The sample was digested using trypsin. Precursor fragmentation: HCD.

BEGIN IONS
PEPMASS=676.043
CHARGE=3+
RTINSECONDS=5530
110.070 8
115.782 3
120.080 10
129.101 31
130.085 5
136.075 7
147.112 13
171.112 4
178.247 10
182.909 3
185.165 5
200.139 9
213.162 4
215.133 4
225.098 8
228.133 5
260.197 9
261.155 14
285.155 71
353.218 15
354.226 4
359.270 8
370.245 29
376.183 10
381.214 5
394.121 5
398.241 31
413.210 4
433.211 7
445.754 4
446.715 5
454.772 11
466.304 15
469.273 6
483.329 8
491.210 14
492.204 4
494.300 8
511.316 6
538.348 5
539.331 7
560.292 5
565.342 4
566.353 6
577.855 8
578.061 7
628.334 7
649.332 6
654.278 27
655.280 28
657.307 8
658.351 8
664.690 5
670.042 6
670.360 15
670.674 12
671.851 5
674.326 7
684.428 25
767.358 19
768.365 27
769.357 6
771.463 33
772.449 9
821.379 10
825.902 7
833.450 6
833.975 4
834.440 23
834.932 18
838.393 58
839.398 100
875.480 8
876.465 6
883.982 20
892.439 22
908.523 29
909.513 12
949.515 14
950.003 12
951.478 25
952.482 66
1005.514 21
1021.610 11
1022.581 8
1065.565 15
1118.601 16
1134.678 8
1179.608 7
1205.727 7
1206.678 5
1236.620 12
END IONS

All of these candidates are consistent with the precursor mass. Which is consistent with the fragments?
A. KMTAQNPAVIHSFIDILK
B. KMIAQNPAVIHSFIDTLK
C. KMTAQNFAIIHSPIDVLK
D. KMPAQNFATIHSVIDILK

C; KMTAQNFAIIHSPIDVLK.

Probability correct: 0.99
Peak annotations:
y1 +K	147.112
y2 +L	260.197
y3 +V	359.270
y6 +PID	684.428
y7 +S	771.463
y8 +H	908.523
y8^2+	454.772
y9 +I	1021.610
y9^2+	511.316
y10 +I	1134.678
y11 +A	1205.727
y17^2+	949.515
b5	560.292
b6 +N	674.326
b8 +FA	892.439
b8^2+	446.715
b9 +I	1005.514
b10 +I	1118.601
b11^2+ +H	628.334
b12^2+ +S	671.851
b15^2+ +PID	834.440
b16^2+ +V	883.982
y1-H2O	129.101
y1-NH3	130.085
y8-H2O^2+	445.754
y16-NH3^2+	875.480
b6-NH3	657.307
precursor-H2O^3+	670.042
precursor-NH3^3+	670.360
immonium H	110.070
immonium F	120.080